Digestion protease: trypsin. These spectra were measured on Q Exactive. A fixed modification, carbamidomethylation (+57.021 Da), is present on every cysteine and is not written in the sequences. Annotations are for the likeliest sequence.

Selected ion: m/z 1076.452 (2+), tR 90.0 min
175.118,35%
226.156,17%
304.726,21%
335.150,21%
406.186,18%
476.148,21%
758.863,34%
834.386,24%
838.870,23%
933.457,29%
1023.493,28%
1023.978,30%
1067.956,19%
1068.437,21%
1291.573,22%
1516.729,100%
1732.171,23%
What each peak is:
  175.118 y1
  226.156 internal PK
  335.150 y2
  406.186 y3
  476.148 b4
  758.863 y12^2
  834.386 y6
  838.870 y13^2
  933.457 y7
  1291.573 y10
  1516.729 y12
Hits:
* GCEECPKNEDVWLEACR | 99%
Modified residues: only the fixed ones | Molecular formula: C87H134N26O32S3 | Monoisotopic mass: 2150.8820 Da | Cleavages seen: 8 of 16 | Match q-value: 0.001 | Stretches of unproven order: G1-E4, P6-K7, N8-D10, W12-E14